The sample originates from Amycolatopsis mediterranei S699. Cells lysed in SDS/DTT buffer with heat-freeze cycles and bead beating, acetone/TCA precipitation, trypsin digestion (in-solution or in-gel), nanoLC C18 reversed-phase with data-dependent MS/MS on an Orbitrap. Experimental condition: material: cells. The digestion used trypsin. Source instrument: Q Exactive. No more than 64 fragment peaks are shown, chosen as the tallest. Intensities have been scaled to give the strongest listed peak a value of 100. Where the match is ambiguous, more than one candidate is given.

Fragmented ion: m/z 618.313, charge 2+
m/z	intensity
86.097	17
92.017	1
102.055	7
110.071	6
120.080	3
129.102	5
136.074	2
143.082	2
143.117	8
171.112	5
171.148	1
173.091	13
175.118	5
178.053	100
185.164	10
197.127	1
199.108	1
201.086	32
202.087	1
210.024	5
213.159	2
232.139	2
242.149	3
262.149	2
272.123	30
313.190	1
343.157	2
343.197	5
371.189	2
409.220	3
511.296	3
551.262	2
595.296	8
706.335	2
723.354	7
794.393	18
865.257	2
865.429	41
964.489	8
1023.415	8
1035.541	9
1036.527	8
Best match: AEAVAAQWFSR
Match confidence: secure
Modified residues: none
Calculated mass: 1234.6095 Da
Matched intensity: 54%
Bonds covered: 9 of 10
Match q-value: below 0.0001
Taxon: Amycolatopsis mediterranei
Precursor neutral mass: 1234.611 Da
Stretches of unproven order: A1-E2
Annotation:
102.055,imm. E
120.080,imm. F
143.082,int(AA)
143.117,int(AV-CO)
171.112,int(AV)
173.091,a2
175.118,y1
201.086,b2
242.149,int(AVA)
262.149,y2
272.123,b3
343.197,a4
371.189,b4
409.220,y3
595.296,y4
706.335,y5-NH3
723.354,y5
794.393,y6
865.429,y7
964.489,y8
1035.541,y9